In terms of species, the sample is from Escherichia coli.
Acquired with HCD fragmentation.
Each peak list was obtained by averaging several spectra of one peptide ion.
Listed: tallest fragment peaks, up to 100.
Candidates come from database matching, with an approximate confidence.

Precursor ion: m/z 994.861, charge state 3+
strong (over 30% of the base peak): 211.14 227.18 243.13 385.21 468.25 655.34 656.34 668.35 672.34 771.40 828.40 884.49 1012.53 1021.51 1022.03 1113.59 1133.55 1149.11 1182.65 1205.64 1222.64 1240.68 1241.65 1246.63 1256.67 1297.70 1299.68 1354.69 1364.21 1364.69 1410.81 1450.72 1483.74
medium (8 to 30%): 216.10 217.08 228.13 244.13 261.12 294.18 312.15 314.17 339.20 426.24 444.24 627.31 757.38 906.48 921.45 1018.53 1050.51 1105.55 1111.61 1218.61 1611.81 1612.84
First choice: AALESTLAAITESLKEGDAVQLVGFGT(ox)FK
How sure: high, 99%
Molecular formula: C133H216N32O45
Theoretical neutral mass: 2981.5597 Da
Explained intensity: 57%
Backbone bonds with an ion: 19 of 28
Source protein: DNA-binding protein HU-alpha (hupA, P0ACF0)
Protein's organism: Escherichia coli
Order not fixed by the main ion series: A1-L3, S5-T6, A9-I10, T11-E12, S13-L14, G24-F25, G26-T27, F28-K29
Peak annotations: 217.08 (int ES), 228.13 (int VQ), 243.13 (int LE), 244.13 (int LE iso1), 294.18 (y2), 314.17 (int ALE), 385.21 (b4), 468.25 (y4), 668.35 (b7-H2O), 672.34 (y6), 771.40 (y7), 884.49 (y8), 906.48 (y17++), 1012.53 (y9), 1021.51 (y19++), 1022.03 (y19++ iso1), 1111.61 (y10), 1113.59 (y21++), 1149.11 (y22++), 1182.65 (y11), 1205.64 (y23++), 1297.70 (y12), 1299.68 (y25++), 1354.69 (y13), 1364.21 (y26++), 1364.69 (y26++ iso1), 1483.74 (y14), 1611.81 (y15), 1612.84 (y15 iso1)